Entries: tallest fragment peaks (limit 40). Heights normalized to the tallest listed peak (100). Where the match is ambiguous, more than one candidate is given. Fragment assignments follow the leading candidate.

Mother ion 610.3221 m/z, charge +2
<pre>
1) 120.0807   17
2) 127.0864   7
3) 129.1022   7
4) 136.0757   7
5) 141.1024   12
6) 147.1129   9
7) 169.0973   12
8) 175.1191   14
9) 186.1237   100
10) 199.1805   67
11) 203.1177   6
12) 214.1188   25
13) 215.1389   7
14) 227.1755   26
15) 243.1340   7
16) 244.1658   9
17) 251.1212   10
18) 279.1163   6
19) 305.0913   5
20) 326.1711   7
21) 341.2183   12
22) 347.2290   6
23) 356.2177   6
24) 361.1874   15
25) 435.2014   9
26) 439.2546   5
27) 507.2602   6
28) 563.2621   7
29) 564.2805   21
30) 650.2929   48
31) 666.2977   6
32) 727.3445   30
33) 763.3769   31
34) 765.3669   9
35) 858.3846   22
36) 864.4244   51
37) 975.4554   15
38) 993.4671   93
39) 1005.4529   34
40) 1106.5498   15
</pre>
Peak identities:
y1 175.1191
a2 199.1805
internal TL 215.1389
b2 227.1755
internal LE 243.1340
b3 356.2177
y3 435.2014
b4-H2O 439.2546
y4 563.2621
y5 650.2929
y6 763.3769
y7 864.4244
y8-H2O 975.4554
y8 993.4671
y9 1106.5498
Best match: LLETLSQMER
Confidence: 99%
Precursor error: +1.5 ppm | Bond coverage: 8 of 9 | Protein match: Two pore channel protein 1 (TPCN1, Q9ULQ1) | Residues: 740-749 | Measured neutral mass: 1218.630 Da | Order not shown by the fragments: M8-E9
Apparently also in the isolation window: NVFMYGC(+57.02)SIK/2 at m/z 609.79, with y1 147.1129, b2 214.1188, y3 347.2290, b3 361.1874, y4 507.2602, y5 564.2805, y6 727.3445, y7 858.3846, y8 1005.4529

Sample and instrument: Organism(s): Homo sapiens. Experimental condition: clinical group: histologically normal; time: adult; material: retina; extract: basic reversed-phase peptide fractionation; method: basic reversed-phase fractionation, LTQ Orbitrap Elite; fraction: 20. Protease used: trypsin. Precursor fragmentation: HCD.